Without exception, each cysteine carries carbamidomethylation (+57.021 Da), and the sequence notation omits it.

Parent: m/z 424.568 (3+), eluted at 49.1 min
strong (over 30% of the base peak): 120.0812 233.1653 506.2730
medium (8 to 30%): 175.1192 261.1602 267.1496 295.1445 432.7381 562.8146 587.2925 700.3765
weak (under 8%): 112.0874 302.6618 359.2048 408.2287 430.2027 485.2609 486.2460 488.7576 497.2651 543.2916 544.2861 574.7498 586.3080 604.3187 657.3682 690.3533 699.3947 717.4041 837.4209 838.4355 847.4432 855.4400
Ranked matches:
#1 FLFFLTGRDR 99%
Share of listed intensity explained: 95%
From protein: Probable E3 ubiquitin-protein ligase HERC6 (HERC6, Q8IVU3)
Order taken from the database: T6-D9
Assignments: 120.0812 is imm. F, 506.2730 is y8++, 233.1653 is a2, 432.7381 is y7++, 562.8146 is y9++, 267.1496 is internal FF-CO, 175.1192 is y1, 261.1602 is b2, 587.2925 is y5-NH3, 700.3765 is y6-NH3, 295.1445 is internal FF, 359.2048 is y6++, 847.4432 is y7-NH3, 486.2460 is y4-NH3, 604.3187 is y5, 497.2651 is y8-H2O++, 302.6618 is y5++, 717.4041 is y6, 586.3080 is y5-H2O, 408.2287 is b3, 699.3947 is y6-H2O, 430.2027 is internal TGRD, 485.2609 is y4-H2O, 112.0874 is imm. R-NH3

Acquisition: The material is from Homo sapiens. Protease used: trypsin. The fragments were produced by HCD.